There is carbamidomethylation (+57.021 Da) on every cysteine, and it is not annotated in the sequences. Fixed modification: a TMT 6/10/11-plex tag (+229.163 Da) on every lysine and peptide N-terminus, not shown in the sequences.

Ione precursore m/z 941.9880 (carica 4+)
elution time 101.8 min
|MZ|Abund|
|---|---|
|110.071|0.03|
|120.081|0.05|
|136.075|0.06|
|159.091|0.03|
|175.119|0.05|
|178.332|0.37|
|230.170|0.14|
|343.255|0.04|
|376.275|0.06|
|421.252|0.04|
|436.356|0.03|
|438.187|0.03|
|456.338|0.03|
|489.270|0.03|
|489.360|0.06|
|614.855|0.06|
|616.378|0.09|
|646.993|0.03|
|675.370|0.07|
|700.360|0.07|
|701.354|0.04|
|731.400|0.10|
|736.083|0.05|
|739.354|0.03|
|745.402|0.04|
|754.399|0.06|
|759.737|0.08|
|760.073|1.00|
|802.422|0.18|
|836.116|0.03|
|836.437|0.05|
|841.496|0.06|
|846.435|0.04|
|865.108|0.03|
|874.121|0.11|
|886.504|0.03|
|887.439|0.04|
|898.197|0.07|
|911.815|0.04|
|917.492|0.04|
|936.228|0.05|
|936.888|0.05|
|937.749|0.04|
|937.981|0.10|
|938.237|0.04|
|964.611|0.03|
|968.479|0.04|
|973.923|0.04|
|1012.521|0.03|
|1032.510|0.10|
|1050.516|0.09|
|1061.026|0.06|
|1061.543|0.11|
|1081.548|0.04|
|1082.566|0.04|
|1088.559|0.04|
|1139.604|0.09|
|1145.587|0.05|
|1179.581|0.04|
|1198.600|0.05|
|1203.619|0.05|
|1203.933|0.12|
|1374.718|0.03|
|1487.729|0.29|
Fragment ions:
| m/z | ion |
|---|---|
| 760.073 | b15(3+) |
| 1487.729 | y12 |
| 802.422 | b11(2+) |
| 230.170 | whole tag |
| 874.121 | b18(3+) |
| 1032.510 | y8 |
| 731.400 | y6 |
| 1050.516 | b22(3+) |
| 1139.604 | b15(2+) |
| 616.378 | y5 |
| 675.370 | internal-DAKM |
| 614.855 | b8(2+) |
| 136.075 | imm(Y) |
| 1145.587 | y9 |
| 175.119 | y1 |
| 1081.548 | y16(2+) |
| 343.255 | b1 |
| 846.435 | y7 |
| 911.815 | b19(3+) |
| 1374.718 | b9-NH3 |
| 836.116 | b17(3+) |
| 159.091 | imm(W) |
| 456.338 | b2 |
What it could be: {"LLNTWTNRYPDAKMDPMNIWDDIITNR": "90%"}
Chemical formula: C162[13C]8H264N42[15N]2O48S2
Error: +0.2 ppm
Cleavages seen: 12 of 26
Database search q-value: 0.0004
From protein: DNA-dependent protein kinase catalytic subunit (PRKDC, P78527)
Location: 3160-3186
Species: Homo sapiens
Measured neutral mass: 3763.923 Da

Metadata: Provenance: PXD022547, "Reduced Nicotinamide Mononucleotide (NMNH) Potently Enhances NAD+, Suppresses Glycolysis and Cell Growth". This one is from Homo sapiens. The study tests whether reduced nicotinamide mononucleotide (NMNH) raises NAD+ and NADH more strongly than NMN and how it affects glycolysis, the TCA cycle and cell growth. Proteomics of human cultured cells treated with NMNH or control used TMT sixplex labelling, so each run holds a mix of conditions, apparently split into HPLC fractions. Proteolysis: trypsin. The instrument in this experiment was Orbitrap Fusion Lumos; ions were fragmented by HCD.